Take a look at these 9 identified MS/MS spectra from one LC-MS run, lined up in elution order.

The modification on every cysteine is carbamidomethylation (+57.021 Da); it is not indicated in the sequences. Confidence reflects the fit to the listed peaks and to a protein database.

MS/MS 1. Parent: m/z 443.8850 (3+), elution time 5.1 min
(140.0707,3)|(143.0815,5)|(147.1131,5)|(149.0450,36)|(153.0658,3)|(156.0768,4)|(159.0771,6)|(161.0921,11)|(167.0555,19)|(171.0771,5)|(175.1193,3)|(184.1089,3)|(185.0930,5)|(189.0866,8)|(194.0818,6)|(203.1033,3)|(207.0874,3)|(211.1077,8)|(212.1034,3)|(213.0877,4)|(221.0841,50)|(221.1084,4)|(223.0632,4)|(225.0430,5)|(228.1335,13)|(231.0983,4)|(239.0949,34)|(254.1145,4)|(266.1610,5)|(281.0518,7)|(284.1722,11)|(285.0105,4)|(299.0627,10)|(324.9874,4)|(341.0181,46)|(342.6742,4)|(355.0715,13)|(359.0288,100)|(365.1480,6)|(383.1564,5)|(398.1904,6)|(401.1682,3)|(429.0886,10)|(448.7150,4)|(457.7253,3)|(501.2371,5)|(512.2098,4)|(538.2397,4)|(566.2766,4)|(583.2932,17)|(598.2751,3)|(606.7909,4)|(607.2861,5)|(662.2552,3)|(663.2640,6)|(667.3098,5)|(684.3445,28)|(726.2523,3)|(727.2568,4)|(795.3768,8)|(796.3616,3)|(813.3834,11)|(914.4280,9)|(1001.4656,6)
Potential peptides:
1) VQTSTETGNQHK, probability 0.99
Cleavages seen: 8 of 11
Peaks accounted for: y1 147.11 | y2 284.17 | y5 583.29 | y6 684.34 | y6²⁺ 342.67 | y7 813.38 | y8 914.43 | y8²⁺ 457.73 | y9 1001.47 | y9²⁺ 501.24 | b2 228.13 | y2-H2O 266.16 | y5-NH3 566.28 | y6-NH3 667.31 | y7-H2O 795.38 | y7-NH3 796.36 | y7-H2O²⁺ 398.19 | y8-H2O²⁺ 448.72 | y11-H2O²⁺ 606.79 | y11-NH3²⁺ 607.29 | b2-NH3 211.11

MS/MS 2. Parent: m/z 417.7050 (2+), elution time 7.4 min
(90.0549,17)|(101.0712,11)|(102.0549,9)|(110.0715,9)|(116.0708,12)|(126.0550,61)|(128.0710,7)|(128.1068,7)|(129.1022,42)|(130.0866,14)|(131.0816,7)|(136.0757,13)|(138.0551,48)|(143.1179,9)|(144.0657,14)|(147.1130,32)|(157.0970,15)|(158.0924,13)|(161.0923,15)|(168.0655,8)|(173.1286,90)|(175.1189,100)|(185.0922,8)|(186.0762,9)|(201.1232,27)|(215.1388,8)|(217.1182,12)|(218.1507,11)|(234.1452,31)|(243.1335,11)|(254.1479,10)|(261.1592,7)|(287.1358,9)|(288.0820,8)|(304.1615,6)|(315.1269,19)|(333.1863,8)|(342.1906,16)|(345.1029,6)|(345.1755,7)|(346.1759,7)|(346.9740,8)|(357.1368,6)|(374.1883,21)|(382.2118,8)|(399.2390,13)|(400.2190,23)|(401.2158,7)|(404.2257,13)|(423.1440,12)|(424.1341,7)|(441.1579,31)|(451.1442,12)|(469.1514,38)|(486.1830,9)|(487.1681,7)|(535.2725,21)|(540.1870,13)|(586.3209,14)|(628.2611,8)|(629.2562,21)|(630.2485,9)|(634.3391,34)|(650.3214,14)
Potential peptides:
1) SPDM(+15.99)VAAK, probability 0.90
Cleavages seen: 4 of 7
Peaks accounted for: y1 147.11 | y2 218.15 | y6 650.32 | y7²⁺ 374.19 | b2 185.09 | y1-H2O 129.10 | y1-NH3 130.09 | y2-NH3 201.12 | y6-CH4SO 586.32 | y7-CH4SO²⁺ 342.19 | a2 157.10

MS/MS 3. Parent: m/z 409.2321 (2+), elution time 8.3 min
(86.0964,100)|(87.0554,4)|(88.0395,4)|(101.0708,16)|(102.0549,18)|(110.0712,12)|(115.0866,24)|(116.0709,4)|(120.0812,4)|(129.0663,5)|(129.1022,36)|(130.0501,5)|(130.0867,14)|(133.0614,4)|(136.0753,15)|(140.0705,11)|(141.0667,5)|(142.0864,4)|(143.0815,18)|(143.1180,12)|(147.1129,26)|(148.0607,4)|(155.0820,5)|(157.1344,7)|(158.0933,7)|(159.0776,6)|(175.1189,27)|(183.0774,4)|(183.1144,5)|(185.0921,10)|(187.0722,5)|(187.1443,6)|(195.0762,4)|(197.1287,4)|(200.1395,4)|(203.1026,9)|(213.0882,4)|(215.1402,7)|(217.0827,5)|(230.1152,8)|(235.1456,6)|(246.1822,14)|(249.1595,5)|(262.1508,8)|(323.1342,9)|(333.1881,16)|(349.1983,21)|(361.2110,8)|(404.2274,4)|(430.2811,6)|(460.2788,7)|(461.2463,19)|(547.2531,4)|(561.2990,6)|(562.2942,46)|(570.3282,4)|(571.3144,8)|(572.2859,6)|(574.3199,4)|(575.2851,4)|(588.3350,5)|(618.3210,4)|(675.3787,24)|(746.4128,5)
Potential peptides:
1) AALTQASR, probability 0.99
Cleavages seen: 7 of 7
Peaks accounted for: y1 175.12 | y2 262.15 | y3 333.19 | y4 461.25 | y5 562.29 | y6 675.38 | y7 746.41 | b2 143.08 | y1-NH3 158.09 | a2 115.09 | internal AS-H2O 141.07 | internal AS 159.08 | internal LT-CO 187.14 | internal LT-H2O 197.13 | internal LT 215.14 | internal TQ 230.12 | immonium L/I 86.10 | immonium Q 101.07

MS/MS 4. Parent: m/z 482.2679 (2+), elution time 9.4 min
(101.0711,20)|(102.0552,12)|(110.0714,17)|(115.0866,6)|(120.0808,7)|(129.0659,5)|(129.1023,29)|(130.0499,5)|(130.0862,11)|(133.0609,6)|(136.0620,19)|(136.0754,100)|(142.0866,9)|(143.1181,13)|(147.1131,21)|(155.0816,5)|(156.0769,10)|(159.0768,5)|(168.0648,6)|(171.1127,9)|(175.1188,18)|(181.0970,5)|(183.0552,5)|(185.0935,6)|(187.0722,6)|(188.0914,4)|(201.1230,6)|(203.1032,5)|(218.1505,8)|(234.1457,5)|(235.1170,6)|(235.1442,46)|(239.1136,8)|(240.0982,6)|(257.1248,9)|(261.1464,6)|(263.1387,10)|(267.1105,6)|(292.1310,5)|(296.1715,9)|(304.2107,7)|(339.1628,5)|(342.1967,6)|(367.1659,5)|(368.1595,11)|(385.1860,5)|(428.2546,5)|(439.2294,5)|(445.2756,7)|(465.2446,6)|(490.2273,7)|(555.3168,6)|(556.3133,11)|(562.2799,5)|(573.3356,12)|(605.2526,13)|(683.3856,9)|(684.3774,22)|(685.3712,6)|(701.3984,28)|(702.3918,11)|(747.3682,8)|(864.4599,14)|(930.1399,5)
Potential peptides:
1) VYQQQVAK, probability 0.99
Cleavages seen: 6 of 7
Peaks accounted for: y1 147.11 | y2 218.15 | y4 445.28 | y5 573.34 | y6 701.40 | y7 864.46 | b2 263.14 | y1-H2O 129.10 | y1-NH3 130.09 | y2-NH3 201.12 | y4-NH3 428.25 | y5-NH3 556.31 | a2 235.14 | internal VA-CO 143.12 | internal VA 171.11 | internal QQ 257.12 | internal YQ 292.13 | internal QQQ 385.19 | immonium Q 101.07 | immonium Y 136.08

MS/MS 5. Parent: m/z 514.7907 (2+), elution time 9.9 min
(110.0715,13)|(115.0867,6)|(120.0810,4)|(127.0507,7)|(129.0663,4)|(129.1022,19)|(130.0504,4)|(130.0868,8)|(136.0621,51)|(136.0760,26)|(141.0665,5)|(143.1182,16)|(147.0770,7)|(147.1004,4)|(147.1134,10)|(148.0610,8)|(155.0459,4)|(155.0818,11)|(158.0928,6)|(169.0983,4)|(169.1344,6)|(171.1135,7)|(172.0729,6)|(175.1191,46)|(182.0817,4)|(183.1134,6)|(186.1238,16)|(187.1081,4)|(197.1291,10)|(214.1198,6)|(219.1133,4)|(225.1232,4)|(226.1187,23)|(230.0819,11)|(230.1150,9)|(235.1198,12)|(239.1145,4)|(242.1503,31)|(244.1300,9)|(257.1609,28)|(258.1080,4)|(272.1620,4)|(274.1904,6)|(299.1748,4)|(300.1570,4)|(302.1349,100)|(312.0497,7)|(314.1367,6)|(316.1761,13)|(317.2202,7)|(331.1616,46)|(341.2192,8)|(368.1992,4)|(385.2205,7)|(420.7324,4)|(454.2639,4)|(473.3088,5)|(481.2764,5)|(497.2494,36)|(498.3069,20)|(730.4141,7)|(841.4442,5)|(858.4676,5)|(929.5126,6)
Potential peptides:
1) VAQEQGVAVK, probability 0.90
Cleavages seen: 6 of 9
Peaks accounted for: y1 147.11 | y3 317.22 | y5 473.31 | y7 730.41 | y8 858.47 | y9 929.51 | b2 171.11 | b3 299.17 | y1-H2O 129.10 | y1-NH3 130.09 | y8-NH3 841.44 | y8-H2O²⁺ 420.73 | a2 143.12

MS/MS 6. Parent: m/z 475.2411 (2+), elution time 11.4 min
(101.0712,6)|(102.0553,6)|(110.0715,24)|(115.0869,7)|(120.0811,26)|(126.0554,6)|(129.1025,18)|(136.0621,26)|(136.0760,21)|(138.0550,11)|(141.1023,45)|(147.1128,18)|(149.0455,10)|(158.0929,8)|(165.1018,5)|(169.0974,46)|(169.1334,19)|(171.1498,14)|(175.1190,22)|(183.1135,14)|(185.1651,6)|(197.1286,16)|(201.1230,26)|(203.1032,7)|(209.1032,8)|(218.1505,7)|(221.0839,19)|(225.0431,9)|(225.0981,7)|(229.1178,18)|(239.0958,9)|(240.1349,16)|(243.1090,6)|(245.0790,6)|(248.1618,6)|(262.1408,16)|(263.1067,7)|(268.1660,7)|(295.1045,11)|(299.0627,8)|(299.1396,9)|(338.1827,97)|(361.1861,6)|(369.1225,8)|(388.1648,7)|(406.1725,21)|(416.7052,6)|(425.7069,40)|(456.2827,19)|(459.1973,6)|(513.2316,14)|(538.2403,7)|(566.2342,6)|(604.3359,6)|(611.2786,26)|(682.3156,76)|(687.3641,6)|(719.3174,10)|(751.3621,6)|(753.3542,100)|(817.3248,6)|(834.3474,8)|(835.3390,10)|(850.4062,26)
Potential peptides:
1) VPAAGTDYR, probability 0.99
Cleavages seen: 6 of 8
Peaks accounted for: y1 175.12 | y2 338.18 | y5 611.28 | y6 682.32 | y7 753.35 | y8 850.41 | y8²⁺ 425.71 | b2 197.13 | b3 268.17 | y1-NH3 158.09 | y8-H2O²⁺ 416.71 | a2 169.13 | internal PA-CO 141.10 | internal PA 169.10 | internal PAA 240.13 | internal PAAGTD 513.23 | immonium Y 136.08

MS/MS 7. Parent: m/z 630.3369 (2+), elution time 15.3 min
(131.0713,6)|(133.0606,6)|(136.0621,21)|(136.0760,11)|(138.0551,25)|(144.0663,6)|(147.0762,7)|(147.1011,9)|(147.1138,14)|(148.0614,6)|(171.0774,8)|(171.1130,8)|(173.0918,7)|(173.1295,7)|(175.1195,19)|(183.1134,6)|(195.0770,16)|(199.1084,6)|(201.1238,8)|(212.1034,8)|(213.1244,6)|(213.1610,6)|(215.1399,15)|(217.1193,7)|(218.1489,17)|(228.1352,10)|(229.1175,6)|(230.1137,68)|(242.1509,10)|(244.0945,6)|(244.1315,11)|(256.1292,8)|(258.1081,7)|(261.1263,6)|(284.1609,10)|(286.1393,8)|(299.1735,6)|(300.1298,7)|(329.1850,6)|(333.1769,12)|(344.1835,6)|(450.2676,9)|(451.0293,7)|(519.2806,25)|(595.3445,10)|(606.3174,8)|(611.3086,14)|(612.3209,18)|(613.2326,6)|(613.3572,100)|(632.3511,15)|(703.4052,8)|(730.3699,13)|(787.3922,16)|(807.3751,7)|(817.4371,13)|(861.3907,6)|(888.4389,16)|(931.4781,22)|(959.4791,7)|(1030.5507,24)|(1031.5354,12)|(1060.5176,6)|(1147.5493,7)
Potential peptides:
1) TQVNNAISVDAK, probability 0.99
Cleavages seen: 9 of 11
Peaks accounted for: y1 147.11 | y2 218.15 | y3 333.18 | y5 519.28 | y6 632.35 | y7 703.41 | y8 817.44 | y9 931.48 | y10 1030.55 | b2 230.11 | b3 329.19 | y2-NH3 201.12 | b2-H2O 212.10 | internal VDA 286.14 | internal NAI 299.17 | internal NNA 300.13

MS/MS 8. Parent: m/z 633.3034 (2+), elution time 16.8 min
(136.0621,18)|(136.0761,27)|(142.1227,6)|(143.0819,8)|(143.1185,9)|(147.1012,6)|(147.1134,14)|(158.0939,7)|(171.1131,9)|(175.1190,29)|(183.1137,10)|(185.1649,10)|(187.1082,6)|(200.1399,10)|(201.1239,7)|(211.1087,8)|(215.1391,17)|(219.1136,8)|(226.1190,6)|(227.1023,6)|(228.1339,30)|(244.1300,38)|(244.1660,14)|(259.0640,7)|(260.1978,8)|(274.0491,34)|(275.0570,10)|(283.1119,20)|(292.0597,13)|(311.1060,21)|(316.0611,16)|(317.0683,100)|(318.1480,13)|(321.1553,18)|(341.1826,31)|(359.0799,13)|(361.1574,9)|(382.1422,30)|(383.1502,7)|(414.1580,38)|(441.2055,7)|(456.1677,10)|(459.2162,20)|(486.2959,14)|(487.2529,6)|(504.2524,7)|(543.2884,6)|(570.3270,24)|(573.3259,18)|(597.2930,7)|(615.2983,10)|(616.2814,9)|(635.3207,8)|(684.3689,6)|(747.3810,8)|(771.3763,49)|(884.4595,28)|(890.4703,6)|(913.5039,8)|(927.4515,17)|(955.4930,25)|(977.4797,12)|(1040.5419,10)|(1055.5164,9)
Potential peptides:
1) M(+15.99)YAIGGNPEAAR, probability 0.90
Cleavages seen: 5 of 11
Peaks accounted for: y1 175.12 | y5 543.29 | y8 771.38 | y9 884.46 | y10 955.49 | b2 311.11 | b3 382.14 | y1-NH3 158.09 | a2 283.11 | internal IGG 228.13 | immonium Y 136.08

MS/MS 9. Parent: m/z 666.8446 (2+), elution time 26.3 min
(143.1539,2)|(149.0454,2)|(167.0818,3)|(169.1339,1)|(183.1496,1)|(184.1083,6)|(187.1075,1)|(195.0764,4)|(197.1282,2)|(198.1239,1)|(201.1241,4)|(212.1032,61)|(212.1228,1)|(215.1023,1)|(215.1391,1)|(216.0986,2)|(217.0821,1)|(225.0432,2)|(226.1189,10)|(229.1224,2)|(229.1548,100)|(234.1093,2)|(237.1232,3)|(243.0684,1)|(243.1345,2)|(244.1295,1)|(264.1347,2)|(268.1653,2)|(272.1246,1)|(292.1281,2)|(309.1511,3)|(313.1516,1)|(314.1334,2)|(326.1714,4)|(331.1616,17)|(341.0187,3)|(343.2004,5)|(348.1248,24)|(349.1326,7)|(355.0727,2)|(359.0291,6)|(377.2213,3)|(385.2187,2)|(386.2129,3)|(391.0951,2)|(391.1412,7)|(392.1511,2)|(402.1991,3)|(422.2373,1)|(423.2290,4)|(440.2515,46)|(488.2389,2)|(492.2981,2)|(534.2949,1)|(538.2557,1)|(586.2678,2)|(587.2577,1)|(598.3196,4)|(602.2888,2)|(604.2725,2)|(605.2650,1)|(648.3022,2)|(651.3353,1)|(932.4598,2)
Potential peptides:
1) TYNGSVIPVAPQS, probability 0.90
Cleavages seen: 4 of 12
Peaks accounted for: y2 234.11 | y3 331.16 | y4 402.20 | y6 598.32 | y2-H2O 216.10 | y2-NH3 217.08 | y3-H2O 313.15 | y3-NH3 314.13 | b6-H2O 604.27 | b6-NH3 605.27 | a2 237.12

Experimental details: Proteins were digested with trypsin. MS2 spectra: HCD, acquired on Orbitrap Exploris 240.